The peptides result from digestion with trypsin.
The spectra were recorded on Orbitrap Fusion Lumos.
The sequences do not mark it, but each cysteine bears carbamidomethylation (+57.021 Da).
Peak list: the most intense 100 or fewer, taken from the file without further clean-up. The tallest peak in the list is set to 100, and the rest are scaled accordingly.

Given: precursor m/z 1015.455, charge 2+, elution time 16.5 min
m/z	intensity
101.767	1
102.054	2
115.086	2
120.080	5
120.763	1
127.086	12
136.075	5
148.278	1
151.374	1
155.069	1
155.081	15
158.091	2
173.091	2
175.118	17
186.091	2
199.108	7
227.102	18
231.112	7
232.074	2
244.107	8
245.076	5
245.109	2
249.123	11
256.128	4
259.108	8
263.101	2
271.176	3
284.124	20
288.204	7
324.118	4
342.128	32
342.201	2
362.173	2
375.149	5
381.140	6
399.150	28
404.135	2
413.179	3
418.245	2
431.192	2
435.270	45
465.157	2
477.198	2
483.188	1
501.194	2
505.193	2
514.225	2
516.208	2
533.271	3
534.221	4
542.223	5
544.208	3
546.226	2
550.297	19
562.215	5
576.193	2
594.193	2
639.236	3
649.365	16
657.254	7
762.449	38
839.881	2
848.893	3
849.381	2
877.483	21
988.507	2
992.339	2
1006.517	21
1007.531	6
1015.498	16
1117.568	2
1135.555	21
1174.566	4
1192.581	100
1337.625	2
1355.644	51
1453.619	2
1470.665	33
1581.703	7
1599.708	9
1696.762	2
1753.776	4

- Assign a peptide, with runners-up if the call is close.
  EFGPEDYGEEDIVDFLR
Estimated probability: 0.99

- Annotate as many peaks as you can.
  175.12 y1
288.20 y2
435.27 y3
550.30 y4
649.37 y5
762.45 y6
877.48 y7
1006.52 y8
1135.56 y9
1192.58 y10
1355.64 y11
1470.67 y12
1599.71 y13
1696.76 y14
848.89 y14 2+
1753.78 y15
431.19 b4
158.09 y1-NH3
271.18 y2-NH3
418.25 y3-NH3
533.27 y4-NH3
988.51 y8-H2O
1174.57 y10-H2O
1337.63 y11-H2O
1581.70 y13-H2O
839.88 y14-H2O 2+
259.11 b2-H2O
413.18 b4-H2O
542.22 b5-H2O
657.25 b6-H2O
102.05 a1
249.12 a2
127.09 internal GP-CO
155.08 internal GP
199.11 internal PE-CO
227.10 internal PE
245.08 internal ED
263.10 internal DF
284.12 internal GPE
324.12 internal PED-H2O
342.13 internal PED
362.17 internal VDF
399.15 internal GPED
465.16 internal EDYG
505.19 internal PEDY
562.22 internal PEDYG
120.08 imm(F)
136.08 imm(Y)

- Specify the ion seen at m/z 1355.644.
  What appears at m/z 1355.644 is y11, namely the last 11 residues (YGEEDIVDFLR), charge 1+.

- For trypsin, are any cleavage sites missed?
  Missed sites: 0.

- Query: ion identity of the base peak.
  That peak, m/z 1192.581, is y10: the last 10 residues (GEEDIVDFLR), charge 1+.